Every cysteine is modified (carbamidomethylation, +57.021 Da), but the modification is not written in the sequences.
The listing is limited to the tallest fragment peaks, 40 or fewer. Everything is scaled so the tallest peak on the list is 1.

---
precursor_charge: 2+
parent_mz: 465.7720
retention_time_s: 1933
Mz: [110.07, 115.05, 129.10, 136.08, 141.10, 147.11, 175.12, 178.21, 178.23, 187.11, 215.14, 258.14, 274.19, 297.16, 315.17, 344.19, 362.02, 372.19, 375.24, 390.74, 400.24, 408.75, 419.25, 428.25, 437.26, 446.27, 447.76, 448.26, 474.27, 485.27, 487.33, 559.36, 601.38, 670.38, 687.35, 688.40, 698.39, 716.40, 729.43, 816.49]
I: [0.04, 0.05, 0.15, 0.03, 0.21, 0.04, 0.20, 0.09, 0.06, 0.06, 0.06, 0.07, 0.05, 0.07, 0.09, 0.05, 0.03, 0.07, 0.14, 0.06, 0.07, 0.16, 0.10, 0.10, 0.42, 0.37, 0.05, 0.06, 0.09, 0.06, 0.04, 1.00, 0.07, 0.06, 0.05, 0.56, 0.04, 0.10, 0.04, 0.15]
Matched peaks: 175.12 -> y1, 274.19 -> y2, 344.19 -> a2, 372.19 -> b2, 375.24 -> y3, 446.27 -> y4, 485.27 -> b3, 559.36 -> y5, 670.38 -> y6-H2O, 688.40 -> y6
Candidate sequences: {"K(gg)ELATVR": 0.99}
Mass error: +0.0 ppm; Explained intensity: 49%; Cleavages seen: 6 of 6; Species: Homo sapiens; Observed mass: 929.529 Da; Order not shown by the fragments: none

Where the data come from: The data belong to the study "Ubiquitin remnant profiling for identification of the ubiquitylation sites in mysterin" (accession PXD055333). The material is from Homo sapiens. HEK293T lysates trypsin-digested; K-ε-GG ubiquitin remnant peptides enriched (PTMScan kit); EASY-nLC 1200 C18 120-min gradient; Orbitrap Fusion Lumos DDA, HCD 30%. Digestion: trypsin. Tandem mass spectra were obtained on Orbitrap Fusion Lumos by means of HCD fragmentation.